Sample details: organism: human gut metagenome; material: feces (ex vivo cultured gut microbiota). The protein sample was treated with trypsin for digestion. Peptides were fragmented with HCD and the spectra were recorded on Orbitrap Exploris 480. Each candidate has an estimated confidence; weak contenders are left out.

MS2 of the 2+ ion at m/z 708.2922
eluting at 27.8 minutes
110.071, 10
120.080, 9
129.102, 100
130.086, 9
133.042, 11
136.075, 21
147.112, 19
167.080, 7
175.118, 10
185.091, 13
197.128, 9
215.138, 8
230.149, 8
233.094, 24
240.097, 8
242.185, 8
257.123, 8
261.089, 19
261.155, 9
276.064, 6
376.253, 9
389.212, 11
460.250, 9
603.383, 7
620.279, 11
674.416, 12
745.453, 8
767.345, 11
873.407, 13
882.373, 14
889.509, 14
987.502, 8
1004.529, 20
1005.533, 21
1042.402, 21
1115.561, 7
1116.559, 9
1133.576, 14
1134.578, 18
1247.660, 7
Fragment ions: y(1)-H2O 129.102; a(2) 233.094; y(10) 1042.402; b(2) 261.089; y(1) 147.112; y(9) 882.373; y(5) 389.212; y(8) 767.345; y(7) 620.279; C(cam) immonium 133.042; y(1)-NH3 130.086; F immonium 120.080; y(6) 460.250; y(3) 261.155; AGAG internal 257.123
Assignment: EMIC[Carbamidomethyl]DFC[Carbamidomethyl]AGAGGK
Confidence: secure
Mods: carbamidomethylation on C4 and carbamidomethylation on C7; Molecular formula: C57H90N16O20S3; Calculated monoisotopic mass: 1414.5679 Da; Explained intensity: 51%; Bonds covered: 9 of 12; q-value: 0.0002; Order taken from the database: E1-M2, G9-A10
Apparently also in the isolation window: LKDMEQQLEDGSAANLTKK (3+), giving b(2) 242.185; y(3) 376.253; y(5) 603.383; y(6) 674.416; y(7) 745.453; b(7) 873.407; y(9) 889.509; y(10) 1004.529; y(11) 1133.576